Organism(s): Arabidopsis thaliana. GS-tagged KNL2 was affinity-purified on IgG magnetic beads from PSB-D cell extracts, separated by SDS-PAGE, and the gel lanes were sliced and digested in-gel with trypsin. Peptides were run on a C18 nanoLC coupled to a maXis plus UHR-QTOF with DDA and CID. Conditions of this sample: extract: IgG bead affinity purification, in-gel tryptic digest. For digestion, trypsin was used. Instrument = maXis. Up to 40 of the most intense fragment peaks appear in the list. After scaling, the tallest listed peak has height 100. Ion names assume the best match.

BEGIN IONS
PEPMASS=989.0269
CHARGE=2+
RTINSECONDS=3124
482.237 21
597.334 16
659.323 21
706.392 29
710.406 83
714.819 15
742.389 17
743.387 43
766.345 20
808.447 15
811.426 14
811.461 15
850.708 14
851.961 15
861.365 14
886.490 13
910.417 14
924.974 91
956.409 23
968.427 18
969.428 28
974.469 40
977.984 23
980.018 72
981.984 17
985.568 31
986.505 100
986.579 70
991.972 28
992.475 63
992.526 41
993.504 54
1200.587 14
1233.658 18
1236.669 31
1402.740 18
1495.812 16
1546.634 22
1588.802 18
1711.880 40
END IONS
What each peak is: b4+ (482.237), internal-PISLW (597.334), b6+ (742.389), y15++ (924.974), b8-H2O+ (974.469), parent-H2O++ (980.018), y8+ (985.568), b8+ (992.475), b12+ (1402.740), y12+ (1495.812), b13+ (1588.802), y14+ (1711.880)
Putative IDs:
  KHSEFISYPISLWIEK (prob. 0.90)
Chemical formula: C95H141N21O25
Monoisotopic mass: 1976.0407 Da
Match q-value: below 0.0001
Neutral mass: 1976.039 Da
Residues the ladder does not order: S3-E4, F5-I6, S7-Y8, P9-L12, I14-K16